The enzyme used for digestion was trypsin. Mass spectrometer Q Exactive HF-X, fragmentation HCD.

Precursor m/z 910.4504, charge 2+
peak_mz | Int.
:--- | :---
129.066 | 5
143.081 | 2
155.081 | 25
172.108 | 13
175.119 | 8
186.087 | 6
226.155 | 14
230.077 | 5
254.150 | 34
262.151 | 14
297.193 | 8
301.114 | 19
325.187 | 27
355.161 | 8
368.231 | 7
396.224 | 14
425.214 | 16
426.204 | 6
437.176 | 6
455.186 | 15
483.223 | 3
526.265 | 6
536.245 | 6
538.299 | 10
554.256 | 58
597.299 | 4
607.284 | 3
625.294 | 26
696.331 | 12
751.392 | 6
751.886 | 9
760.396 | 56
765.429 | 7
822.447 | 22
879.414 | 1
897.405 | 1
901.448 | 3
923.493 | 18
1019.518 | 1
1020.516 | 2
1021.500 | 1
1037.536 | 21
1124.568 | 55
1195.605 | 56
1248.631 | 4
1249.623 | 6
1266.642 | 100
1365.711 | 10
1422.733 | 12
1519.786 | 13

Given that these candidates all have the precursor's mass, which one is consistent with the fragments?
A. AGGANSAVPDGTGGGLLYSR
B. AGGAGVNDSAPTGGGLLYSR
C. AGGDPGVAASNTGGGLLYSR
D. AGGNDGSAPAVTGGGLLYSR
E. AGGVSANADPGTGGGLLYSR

C; AGGDPGVAASNTGGGLLYSR.

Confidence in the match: confident
Labelled peaks:
1266.642 → y13
554.256 → b7
1195.605 → y12
760.396 → y16^2
1124.568 → y11
254.150 → PGV internal
325.187 → PGVA internal
625.294 → b8
155.081 → PG internal
822.447 → y8
1037.536 → y10
301.114 → b4
923.493 → y9
425.214 → y3
455.186 → b6
262.151 → y2
396.224 → PGVAA internal
1519.786 → y16
696.331 → b9
1422.733 → y15
538.299 → y4
1365.711 → y14
751.886 → y16-NH3^2
175.119 → y1
765.429 → y7
751.392 → y16-H2O^2
526.265 → a7
1249.623 → y13-NH3
186.087 → b3
536.245 → b7-H2O
437.176 → b6-H2O
129.066 → b2
230.077 → GGD internal
1248.631 → y13-H2O
597.299 → a8
901.448 → p-H2O^2
607.284 → b8-H2O
143.081 → AA internal
1020.516 → y10-NH3
1019.518 → y10-H2O
897.405 → b11